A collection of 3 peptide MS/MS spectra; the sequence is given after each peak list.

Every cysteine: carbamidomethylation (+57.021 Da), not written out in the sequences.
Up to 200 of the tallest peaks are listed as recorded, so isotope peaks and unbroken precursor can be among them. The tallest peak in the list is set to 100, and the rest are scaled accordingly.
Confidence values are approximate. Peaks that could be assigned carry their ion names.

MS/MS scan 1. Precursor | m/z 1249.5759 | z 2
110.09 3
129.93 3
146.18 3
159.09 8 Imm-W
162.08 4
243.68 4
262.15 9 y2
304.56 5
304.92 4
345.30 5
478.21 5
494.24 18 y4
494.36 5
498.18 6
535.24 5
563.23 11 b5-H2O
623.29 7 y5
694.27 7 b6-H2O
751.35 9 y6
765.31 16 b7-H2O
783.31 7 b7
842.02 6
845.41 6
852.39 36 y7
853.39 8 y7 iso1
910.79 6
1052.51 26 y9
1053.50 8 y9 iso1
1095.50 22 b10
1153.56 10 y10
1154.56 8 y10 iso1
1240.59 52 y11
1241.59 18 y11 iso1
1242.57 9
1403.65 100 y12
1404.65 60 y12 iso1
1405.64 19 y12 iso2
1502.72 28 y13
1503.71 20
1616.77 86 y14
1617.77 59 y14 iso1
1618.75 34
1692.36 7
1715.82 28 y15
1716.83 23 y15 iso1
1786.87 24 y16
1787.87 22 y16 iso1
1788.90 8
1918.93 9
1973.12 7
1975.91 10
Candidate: SYSWGMAVNVYSTSITQETMSR (confident, 99%)
Modifications: none
Molecular formula: C107H164N28O37S2
Calculated monoisotopic mass: 2497.1254 Da
Mass error: +4.8 ppm
From protein: Microtubule-associated protein RP/EB family member 2 (MAPRE2, Q15555)
Neutral mass: 2497.137 Da

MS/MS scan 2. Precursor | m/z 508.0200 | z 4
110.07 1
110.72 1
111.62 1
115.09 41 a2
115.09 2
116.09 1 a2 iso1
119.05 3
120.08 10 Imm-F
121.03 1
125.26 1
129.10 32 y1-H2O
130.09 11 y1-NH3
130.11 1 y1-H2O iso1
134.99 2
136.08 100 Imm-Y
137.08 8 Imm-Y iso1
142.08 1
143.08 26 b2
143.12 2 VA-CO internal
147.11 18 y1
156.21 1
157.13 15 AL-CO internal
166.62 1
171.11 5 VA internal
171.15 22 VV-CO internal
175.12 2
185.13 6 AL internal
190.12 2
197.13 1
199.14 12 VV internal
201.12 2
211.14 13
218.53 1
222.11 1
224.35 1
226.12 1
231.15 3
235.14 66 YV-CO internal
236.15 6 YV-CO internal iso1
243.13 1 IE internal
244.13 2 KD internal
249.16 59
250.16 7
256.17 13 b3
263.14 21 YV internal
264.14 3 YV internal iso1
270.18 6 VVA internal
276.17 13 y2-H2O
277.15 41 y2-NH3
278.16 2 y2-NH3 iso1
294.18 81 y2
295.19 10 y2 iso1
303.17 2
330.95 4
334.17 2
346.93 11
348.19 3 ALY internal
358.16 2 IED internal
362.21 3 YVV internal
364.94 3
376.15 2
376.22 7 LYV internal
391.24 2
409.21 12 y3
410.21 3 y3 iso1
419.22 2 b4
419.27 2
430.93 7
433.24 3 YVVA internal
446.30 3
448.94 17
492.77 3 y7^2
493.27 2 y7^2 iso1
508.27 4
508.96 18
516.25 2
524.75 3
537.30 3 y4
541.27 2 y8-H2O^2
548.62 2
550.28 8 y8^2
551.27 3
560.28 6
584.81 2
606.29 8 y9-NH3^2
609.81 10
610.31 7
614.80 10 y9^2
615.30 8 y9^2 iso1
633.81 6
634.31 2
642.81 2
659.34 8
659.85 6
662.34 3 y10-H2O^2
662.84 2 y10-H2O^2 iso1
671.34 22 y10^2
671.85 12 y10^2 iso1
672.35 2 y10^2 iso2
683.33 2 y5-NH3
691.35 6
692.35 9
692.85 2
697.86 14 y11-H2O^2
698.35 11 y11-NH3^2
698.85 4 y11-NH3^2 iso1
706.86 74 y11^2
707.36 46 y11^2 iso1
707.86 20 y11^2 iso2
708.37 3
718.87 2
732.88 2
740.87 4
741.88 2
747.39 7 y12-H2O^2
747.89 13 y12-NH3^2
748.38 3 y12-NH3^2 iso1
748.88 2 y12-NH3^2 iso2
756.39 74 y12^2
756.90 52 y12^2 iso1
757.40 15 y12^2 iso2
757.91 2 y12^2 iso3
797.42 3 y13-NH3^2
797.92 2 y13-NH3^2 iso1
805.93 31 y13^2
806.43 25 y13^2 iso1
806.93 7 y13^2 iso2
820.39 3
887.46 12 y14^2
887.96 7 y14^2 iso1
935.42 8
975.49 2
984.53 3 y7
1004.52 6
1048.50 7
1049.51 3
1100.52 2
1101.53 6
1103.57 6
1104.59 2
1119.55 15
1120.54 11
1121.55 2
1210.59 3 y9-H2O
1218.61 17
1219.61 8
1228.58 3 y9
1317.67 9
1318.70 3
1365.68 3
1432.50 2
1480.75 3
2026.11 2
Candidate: AALYVVAIEDRQYKDFK (probable, 90%)
Modifications: none
Molecular formula: C94H145N23O27
Calculated monoisotopic mass: 2028.0680 Da
Mass error: -8.4 ppm
From protein: Protein arginine N-methyltransferase 8 (PRMT8, Q9NR22)
Neutral mass: 2028.051 Da

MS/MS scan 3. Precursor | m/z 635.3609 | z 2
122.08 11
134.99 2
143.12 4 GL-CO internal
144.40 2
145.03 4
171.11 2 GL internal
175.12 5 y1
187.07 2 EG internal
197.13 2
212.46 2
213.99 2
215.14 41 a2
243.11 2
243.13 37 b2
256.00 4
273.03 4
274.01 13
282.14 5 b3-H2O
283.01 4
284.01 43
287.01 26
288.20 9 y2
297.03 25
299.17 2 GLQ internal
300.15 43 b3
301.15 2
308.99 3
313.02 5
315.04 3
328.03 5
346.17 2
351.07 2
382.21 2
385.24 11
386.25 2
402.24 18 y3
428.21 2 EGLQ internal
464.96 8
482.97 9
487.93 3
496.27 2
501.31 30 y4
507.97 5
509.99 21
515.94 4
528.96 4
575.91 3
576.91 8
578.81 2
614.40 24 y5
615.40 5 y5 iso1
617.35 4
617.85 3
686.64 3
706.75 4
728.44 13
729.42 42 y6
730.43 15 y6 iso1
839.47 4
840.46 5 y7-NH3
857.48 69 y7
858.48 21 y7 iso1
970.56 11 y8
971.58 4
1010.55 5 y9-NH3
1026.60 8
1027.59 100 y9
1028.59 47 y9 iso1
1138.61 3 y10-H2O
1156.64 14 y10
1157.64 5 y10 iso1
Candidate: IEGLQN[Deamidated]LVNLR (probable, 85%); alternatively IEGLQ[Deamidated]NLVNLR (unlikely, 10%)
The peaks do not settle the modification site.
Modifications: deamidation on N6
Molecular formula: C55H96N16O18
Calculated monoisotopic mass: 1268.7089 Da
Mass error: -1.3 ppm
From protein: Protein phosphatase 1 regulatory subunit 7 (PPP1R7, Q15435)
Neutral mass: 1268.707 Da

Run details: This one is from Homo sapiens. enzyme=trypsin. Peptides were fragmented with HCD.